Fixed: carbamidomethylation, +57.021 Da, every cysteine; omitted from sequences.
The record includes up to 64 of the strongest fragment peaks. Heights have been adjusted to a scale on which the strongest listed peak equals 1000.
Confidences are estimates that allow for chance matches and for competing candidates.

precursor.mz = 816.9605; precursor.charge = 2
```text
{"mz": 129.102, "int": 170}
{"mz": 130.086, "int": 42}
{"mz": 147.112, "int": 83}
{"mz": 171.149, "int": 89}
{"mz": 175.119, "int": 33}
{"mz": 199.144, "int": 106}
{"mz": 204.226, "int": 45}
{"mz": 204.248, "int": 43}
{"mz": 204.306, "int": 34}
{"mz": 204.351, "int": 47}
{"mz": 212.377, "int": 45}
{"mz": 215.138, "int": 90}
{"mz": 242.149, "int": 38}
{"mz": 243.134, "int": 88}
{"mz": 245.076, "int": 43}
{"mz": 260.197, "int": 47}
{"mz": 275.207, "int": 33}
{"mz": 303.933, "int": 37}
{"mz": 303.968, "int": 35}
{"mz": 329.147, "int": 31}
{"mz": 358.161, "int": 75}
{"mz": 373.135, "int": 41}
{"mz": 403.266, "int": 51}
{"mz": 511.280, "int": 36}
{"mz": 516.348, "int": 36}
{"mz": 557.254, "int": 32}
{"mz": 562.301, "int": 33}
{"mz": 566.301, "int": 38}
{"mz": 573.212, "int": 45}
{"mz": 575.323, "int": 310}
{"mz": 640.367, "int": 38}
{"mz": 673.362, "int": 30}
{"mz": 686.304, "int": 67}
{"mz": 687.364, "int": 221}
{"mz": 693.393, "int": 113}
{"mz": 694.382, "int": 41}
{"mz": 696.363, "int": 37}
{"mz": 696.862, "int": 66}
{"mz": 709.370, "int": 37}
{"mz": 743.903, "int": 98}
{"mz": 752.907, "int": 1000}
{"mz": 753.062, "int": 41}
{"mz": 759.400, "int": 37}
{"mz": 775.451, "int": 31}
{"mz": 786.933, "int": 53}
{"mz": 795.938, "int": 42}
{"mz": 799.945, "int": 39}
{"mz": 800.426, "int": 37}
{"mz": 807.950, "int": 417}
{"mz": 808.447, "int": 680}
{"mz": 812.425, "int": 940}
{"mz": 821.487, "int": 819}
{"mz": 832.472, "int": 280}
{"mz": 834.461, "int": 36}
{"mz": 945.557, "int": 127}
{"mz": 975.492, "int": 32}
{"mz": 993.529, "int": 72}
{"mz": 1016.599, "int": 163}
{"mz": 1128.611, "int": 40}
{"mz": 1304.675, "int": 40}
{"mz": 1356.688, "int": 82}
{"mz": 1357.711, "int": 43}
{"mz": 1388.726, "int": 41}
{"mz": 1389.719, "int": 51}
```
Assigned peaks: y1 +K 147.112, y2 +I 260.197, y6 821.487, y8 +GD 993.529, y9 2+ +R 575.323, b2 +VV 199.144, b6 640.367, b8 +GD 812.425, b9 +Y 975.492, b10 2+ +R 566.301, b12 2+ +LE 687.364, b13 2+ +I 743.903, y1-H2O 129.102, y1-NH3 130.086, y11-NH3 1304.675, y12-NH3 2+ 709.370, b12-NH3 1356.688, a2 171.149, precursor-H2O 2+ 807.950, precursor-NH3 2+ 808.447, internal YRLE 562.301
Suggested sequence: VVLGDRGDYRLEIK, probability 0.99
Molecular formula: C72H121N21O22 | Matched intensity: 57% | Backbone bonds with an ion: 8 of 13 | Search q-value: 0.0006 | Protein match: Myosin-binding protein C, fast-type (Mybpc2, Q5XKE0) | Protein positions: 122-135 | Organism: Mus musculus | Precursor neutral mass: 1631.906 Da | Residues whose order the peaks leave open: L3-D5, G7-D8, L11-E12
Probable second peptide in the scan: IEDEQALGMQLQKK [z=2] - b2 243.134, y2 275.207, b3 358.161, y3 403.266, y4 516.348, y6 775.451, y7 832.472, y8 945.557, y12 1388.726

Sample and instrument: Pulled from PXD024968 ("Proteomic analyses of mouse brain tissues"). The material is from Mus musculus. The protein sample was treated with trypsin for digestion. Measured on Q Exactive HF (HCD).